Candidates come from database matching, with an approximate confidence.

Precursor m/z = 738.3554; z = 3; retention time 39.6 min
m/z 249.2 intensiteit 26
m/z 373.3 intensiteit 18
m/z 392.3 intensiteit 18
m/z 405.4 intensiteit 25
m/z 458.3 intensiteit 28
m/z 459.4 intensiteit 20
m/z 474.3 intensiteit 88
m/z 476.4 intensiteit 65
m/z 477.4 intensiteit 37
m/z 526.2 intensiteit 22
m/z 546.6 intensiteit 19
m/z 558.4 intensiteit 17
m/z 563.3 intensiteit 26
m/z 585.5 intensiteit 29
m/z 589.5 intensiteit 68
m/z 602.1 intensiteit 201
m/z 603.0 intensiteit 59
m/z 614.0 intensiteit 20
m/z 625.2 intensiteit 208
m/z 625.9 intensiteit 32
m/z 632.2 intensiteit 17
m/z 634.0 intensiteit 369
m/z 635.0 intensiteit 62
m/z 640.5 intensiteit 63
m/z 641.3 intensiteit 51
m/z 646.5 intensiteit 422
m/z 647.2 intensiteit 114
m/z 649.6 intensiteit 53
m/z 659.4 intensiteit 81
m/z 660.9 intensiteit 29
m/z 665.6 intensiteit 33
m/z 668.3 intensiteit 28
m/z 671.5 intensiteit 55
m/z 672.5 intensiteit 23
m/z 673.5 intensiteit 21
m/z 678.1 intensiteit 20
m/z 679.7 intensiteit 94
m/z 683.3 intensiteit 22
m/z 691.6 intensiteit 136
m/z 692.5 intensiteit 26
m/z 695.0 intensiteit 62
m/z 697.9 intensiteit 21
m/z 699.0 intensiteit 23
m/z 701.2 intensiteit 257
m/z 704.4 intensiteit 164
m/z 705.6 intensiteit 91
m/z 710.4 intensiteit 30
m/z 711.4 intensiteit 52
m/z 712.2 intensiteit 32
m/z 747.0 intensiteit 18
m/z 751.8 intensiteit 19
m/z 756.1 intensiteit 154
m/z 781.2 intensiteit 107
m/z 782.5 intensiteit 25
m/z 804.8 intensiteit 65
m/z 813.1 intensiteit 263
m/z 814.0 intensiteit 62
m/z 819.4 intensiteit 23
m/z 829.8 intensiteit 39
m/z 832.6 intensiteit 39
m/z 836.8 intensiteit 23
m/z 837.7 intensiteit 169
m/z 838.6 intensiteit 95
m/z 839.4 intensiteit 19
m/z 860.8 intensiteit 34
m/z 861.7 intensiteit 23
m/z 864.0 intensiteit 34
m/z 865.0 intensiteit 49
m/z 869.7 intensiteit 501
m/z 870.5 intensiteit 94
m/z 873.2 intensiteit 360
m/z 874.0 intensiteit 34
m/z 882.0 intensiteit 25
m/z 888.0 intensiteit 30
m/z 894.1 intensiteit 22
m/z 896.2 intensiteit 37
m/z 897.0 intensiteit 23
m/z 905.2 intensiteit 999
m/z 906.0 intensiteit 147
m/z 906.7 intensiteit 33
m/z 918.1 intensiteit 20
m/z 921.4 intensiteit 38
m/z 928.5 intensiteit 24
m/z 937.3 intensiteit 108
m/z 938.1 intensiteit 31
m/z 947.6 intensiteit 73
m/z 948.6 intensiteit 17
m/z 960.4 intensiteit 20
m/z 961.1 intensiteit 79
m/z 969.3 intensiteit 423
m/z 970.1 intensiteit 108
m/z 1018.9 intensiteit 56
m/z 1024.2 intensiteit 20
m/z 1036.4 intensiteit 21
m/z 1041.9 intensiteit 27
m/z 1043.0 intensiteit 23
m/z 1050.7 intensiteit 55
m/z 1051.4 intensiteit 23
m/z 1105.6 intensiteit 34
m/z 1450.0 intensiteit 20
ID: IYKALNEDGRM(ox)SDTELGER
Estimated confidence: 0.99
Mods: oxidation on M11
Formula: C91H149N27O35S
Theoretical neutral mass: 2212.0430 Da
Explained intensity: 52%
Backbone bonds with an ion: 11 of 18
From protein: Lrp/AsnC family transcriptional regulator (JK351_17830, A0A8T5C575)
Location: 32-50
Observed mass: 2212.044 Da
Peak annotations: 249.2 [a2], 405.4 [b3], 458.3 [b4-H2O], 474.3 [y4], 476.4 [b4], 589.5 [b5], 625.2 [y11-H2O 2+ or y11-NH3 2+], 634.0 [y11 2+], 646.5 [y17 3+], 691.6 [y12 2+], 697.9 [b12 2+], 704.4 [y6], 705.6 [y6 isotope], 756.1 [y13 2+], 813.1 [y14 2+], 819.4 [y7], 832.6 [b7], 869.7 [y15 2+], 905.2 [y16 2+], 947.6 [b8], 948.6 [b8 isotope], 969.3 [y17 2+], 1050.7 [y18 2+]

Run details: Sample origin: Haloferax volcanii. Experimental condition: material: cytoplasmic extract, nickel affinity eluate; extract: His6-tag co-affinity isolation, tryptic digest. For digestion, trypsin was used. Peptides were fragmented with CID and the spectra were recorded on LTQ Orbitrap Velos. Fragment m/z values are accurate only to about 0.5.